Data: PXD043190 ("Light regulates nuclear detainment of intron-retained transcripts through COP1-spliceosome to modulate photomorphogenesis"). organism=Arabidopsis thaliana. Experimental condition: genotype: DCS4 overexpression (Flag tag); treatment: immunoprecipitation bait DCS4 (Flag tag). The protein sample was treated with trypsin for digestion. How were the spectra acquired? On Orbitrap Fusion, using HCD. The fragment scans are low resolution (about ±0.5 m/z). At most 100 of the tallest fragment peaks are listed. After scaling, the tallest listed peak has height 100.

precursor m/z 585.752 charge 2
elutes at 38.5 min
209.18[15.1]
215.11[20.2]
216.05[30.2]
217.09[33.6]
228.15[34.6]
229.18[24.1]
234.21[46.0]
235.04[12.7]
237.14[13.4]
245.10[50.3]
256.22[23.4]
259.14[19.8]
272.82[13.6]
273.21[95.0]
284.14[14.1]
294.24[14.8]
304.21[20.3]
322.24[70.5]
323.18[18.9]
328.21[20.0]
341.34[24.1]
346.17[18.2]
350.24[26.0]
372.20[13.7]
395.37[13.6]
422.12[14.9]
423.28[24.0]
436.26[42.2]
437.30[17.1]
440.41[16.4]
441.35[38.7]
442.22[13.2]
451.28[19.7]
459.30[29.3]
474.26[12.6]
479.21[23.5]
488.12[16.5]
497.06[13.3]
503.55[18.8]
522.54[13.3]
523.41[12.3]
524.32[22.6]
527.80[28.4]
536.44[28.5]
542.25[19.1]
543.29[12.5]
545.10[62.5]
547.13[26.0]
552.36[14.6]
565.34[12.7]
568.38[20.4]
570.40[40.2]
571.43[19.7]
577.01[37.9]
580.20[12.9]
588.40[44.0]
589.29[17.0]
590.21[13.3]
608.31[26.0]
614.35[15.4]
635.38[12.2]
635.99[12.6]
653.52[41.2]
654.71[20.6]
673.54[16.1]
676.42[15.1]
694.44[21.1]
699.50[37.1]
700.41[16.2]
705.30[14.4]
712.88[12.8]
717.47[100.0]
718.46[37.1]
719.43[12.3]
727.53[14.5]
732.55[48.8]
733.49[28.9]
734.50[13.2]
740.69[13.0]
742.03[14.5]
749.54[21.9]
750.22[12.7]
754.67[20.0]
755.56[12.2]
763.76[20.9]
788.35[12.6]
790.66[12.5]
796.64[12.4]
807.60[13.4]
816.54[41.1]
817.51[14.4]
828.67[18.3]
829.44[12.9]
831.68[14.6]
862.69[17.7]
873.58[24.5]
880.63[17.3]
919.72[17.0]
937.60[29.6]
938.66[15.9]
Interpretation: M[Oxidation]PTLEEYGTN
How sure: 99%
Competing matches: none close
Molecular formula: C49H75N11O20S
Explained intensity: 22%
Observed mass: 1169.489 Da
Explained peaks: 234.21 [y2], 245.10 [b2], 346.17 [b3], 459.30 [b4], 588.40 [b5], 717.47 [b6], 565.34 [y5-H2O], 328.21 [b3-H2O], 441.35 [b4-H2O], 570.40 [b5-H2O], 577.01 [precursor-H2O²⁺], 442.22 [b4-H2O+i], 571.43 [b5-H2O+i], 589.29 [b5+i], 718.46 [b6+i]